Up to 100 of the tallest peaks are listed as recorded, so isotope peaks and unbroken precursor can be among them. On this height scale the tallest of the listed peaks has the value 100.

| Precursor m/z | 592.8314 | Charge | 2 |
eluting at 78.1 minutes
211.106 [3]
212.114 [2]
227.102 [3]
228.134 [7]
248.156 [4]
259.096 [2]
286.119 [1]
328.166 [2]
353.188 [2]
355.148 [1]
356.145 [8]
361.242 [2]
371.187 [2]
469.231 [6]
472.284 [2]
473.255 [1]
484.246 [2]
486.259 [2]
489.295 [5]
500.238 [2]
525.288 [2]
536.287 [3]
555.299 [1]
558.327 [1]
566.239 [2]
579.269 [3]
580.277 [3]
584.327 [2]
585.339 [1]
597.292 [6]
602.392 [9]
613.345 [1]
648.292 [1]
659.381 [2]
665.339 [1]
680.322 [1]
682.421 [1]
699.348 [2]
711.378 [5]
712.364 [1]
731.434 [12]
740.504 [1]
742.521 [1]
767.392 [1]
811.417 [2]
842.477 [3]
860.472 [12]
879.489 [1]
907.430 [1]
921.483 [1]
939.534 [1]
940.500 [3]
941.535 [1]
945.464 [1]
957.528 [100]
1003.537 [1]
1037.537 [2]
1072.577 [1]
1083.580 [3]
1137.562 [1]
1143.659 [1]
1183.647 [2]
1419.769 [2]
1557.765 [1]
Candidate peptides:
* LNPEELQITK, probability 99%
PTMs: none
Chemical formula: C52H89N13O18
Theoretical neutral mass: 1183.6449 Da
Matched intensity: 71%
Backbone bonds with an ion: 8 of 9
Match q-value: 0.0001
Source protein: Cytochrome b-c1 complex subunit 2, mitochondrial (uqcrc2.S, Q7ZTQ8)
Species: Xenopus laevis
Residues the ladder does not order: T9-K10
Peak annotations: 211.106 b2-NH3; 227.102 int PE; 228.134 b2; 248.156 y2; 356.145 int PEE; 361.242 y3; 469.231 int PEEL; 472.284 y4-NH3; 489.295 y4; 536.287 y9++; 566.239 b5-NH3; 584.327 precursor-NH3++; 602.392 y5; 731.434 y6; 842.477 y7-H2O; 860.472 y7; 940.500 y8-NH3; 957.528 y8

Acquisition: Derived from Xenopus laevis. Conditions of this sample: material: chromatin immunoprecipitate from sperm nuclei replicated in egg extract; extract: formaldehyde cross-linked chromatin immunoprecipitation, in-gel tryptic digest. Digestion: trypsin. The instrument used was TripleTOF 4600.